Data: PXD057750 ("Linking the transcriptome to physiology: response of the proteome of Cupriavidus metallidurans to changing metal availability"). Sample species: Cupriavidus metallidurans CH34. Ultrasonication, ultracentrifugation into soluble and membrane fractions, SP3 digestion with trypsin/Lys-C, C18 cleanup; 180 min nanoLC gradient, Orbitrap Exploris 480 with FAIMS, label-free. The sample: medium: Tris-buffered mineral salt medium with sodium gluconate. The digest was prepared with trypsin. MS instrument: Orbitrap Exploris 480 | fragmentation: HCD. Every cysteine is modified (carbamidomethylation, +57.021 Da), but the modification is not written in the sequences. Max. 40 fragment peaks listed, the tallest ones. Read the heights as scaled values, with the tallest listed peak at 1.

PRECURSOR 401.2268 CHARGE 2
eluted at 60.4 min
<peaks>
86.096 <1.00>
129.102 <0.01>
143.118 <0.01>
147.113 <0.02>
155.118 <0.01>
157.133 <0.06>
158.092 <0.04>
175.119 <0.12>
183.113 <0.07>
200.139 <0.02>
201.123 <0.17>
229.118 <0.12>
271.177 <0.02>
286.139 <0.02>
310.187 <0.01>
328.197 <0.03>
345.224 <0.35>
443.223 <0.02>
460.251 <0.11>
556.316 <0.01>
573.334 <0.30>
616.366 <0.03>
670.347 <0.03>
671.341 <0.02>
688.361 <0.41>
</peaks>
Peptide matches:
1. IDLDGLR (firm)
Mods: none
Molecular formula: C34H60N10O12
Calculated mass: 800.4392 Da
Precursor error: -0.2 ppm
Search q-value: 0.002
Observed mass: 800.439 Da
Residues the ladder does not order: G5-L6
Marked peaks:
86.10 immonium L/I
158.09 y1-NH3
175.12 y1
201.12 a2
229.12 b2
271.18 y2-NH3
286.14 int(LDG)
328.20 y3-NH3
345.22 y3
443.22 y4-NH3
460.25 y4
573.33 y5
670.35 y6-H2O
671.34 y6-NH3
688.36 y6